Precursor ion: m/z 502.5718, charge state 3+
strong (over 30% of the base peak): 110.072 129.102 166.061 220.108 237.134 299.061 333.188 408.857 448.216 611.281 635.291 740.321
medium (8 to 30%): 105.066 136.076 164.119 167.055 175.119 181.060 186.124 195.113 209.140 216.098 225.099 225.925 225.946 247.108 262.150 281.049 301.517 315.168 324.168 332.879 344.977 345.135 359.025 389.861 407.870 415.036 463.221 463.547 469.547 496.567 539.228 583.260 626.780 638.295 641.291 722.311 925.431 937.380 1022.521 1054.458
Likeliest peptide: VHSQEGKEYDASR
Confidence: 99%
Mods: none; Elemental formula: C62H96N20O24; Theoretical neutral mass: 1504.6906 Da; Intensity explained: 58%; Bond coverage: 11 of 12; Species: Streptomyces peucetius; Stretches of unproven order: Q4-E5
Peak labels: imm(H) 110.07, b2 237.13, y3 333.19, y6 740.32, y5 611.28, y11^2 635.29, y4 448.22, y4-NH3^2 216.10, y12^3 469.55, y8 925.43, a2 209.14, imm(Y) 136.08, y1 175.12, int HS 225.10, y10-NH3^2 583.26, y6-H2O 722.31, y2 262.15, int EGK 315.17, int GK 186.12, y8^2 463.22, parent-H2O^3 496.57, b6 638.30, b3 324.17, y11-NH3^2 626.78

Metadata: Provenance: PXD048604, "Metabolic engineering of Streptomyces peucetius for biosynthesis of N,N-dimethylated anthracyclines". Species: Streptomyces peucetius subsp. caesius. The proteins were cleaved with trypsin. Instrument = Q Exactive HF; fragmentation = HCD.